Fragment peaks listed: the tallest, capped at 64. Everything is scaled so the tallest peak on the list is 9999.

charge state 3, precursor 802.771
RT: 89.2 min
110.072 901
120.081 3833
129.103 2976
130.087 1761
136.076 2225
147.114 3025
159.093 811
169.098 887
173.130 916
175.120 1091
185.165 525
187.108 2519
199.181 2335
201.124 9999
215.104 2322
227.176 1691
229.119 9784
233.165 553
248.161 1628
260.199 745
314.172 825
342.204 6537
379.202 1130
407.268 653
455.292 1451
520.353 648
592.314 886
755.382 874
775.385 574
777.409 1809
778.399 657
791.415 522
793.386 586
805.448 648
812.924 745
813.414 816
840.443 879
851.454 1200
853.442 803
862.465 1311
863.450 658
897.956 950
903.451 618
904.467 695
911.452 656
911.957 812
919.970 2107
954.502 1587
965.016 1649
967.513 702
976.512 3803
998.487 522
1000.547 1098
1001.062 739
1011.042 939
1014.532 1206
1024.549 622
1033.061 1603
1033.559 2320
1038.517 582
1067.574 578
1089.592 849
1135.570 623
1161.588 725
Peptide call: DILLLDVAPLTLGIETVGGVMTK, carrying a potassium ion in place of a proton (+37.956 Da) at an undetermined site
Certainty: 0.90
Precursor neutral mass: 2405.291 Da
Fragment matches: 129.103: y1-H2O, 130.087: y1-NH3, 147.114: y1, 169.098: internal AP, 187.108: internal DV-CO, 199.181: internal IL-CO, 201.124: a2, 215.104: internal DV, 227.176: internal IL, 229.119: b2, 248.161: y2, 342.204: b3, 379.202: y3, 455.292: b4, 592.314: y6, 777.409: y15++, 812.924: y16++, 853.442: y17-H2O++, 862.465: y17++, 911.452: y18-NH3++, 911.957: y18-NH3++ isotope, 919.970: y18++, 967.513: y19-H2O++, 976.512: y19++, 1024.549: y20-NH3++, 1033.061: y20++, 1033.559: y20++ isotope, 1089.592: y21++

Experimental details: For digestion, trypsin was used. Frag. method: HCD.